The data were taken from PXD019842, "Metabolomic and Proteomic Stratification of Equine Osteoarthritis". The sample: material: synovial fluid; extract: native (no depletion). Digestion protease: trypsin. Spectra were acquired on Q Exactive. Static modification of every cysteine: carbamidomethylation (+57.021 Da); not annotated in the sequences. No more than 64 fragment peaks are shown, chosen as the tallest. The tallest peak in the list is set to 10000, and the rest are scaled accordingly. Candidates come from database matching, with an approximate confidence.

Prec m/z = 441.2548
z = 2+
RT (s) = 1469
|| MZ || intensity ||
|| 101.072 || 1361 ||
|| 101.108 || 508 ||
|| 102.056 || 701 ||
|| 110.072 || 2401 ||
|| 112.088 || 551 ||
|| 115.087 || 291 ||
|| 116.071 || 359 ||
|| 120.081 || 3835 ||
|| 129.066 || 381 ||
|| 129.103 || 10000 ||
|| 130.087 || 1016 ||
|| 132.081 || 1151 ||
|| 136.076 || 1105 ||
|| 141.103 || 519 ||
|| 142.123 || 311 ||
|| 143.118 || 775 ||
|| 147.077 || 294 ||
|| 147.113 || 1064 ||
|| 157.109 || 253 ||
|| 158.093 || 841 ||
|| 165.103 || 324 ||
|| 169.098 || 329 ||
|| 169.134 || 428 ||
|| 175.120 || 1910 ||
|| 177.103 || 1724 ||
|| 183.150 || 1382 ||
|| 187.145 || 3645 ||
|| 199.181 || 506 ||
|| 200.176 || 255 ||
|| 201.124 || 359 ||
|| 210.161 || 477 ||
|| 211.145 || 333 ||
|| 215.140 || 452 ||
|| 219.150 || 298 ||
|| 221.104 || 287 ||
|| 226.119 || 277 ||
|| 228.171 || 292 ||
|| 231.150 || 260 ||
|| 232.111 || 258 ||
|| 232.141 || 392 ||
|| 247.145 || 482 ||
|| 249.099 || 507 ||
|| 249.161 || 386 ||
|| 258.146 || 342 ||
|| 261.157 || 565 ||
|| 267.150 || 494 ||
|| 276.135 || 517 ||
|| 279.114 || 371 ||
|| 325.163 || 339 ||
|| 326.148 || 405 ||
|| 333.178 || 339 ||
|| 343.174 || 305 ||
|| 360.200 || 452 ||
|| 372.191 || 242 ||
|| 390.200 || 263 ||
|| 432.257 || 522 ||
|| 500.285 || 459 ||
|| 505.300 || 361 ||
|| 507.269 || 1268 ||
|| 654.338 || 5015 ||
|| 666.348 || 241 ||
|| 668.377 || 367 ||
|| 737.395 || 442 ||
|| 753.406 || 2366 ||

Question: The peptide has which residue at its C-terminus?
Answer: R, that is, arginine.

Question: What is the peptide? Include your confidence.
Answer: KVFFQGR - 0.99

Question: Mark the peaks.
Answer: 101.07 Imm-Q, 101.11 a1+, 112.09 Imm-R-NH3, 120.08 Imm-F, 157.11 y1-H2O+, 158.09 y1-NH3+, 175.12 y1+, 200.18 a2+, 210.16 b2-H2O+, 211.15 b2-NH3+, 228.17 b2+, 232.14 y2+, 343.17 y3-NH3+, 360.20 y3+, 507.27 y4+, 654.34 y5+, 753.41 y6+

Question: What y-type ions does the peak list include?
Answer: y1, y2, y3, y4, y5 and y6.

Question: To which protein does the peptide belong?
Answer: Amine oxidase (G6PC1, F7DLT3), residues 262 to 268; it is shared, with other genes numbering 2.

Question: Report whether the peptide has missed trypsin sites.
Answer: The count is 1, after K1.